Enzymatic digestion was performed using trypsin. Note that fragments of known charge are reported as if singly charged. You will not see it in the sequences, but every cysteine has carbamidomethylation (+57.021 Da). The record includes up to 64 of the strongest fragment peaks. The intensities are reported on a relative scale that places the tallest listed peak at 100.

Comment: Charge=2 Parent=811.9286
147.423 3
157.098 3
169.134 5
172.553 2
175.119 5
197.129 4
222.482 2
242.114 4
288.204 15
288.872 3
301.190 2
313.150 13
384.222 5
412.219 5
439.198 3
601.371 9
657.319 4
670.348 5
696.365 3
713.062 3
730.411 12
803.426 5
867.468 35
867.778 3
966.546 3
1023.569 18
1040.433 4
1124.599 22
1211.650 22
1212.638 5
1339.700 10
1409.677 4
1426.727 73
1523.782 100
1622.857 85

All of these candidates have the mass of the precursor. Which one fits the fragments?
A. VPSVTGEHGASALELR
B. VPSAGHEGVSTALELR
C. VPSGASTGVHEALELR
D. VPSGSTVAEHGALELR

The answer is VPSGASTGVHEALELR, option C.

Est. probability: 99%
Annotated peaks: 157.098 is int. GV | 169.134 is a(2) | 175.119 is y(1) | 197.129 is b(2) | 242.114 is int. PSG | 288.204 is y(2) | 313.150 is int. PSGA | 412.219 is b(5) | 601.371 is y(5) | 657.319 is b(8) | 670.348 is y(13)^2 | 730.411 is y(6) | 803.426 is p-NH3^2 | 867.468 is y(7) | 966.546 is y(8) | 1023.569 is y(9) | 1124.599 is y(10) | 1211.650 is y(11) | 1339.700 is y(13) | 1426.727 is y(14) | 1523.782 is y(15) | 1622.857 is p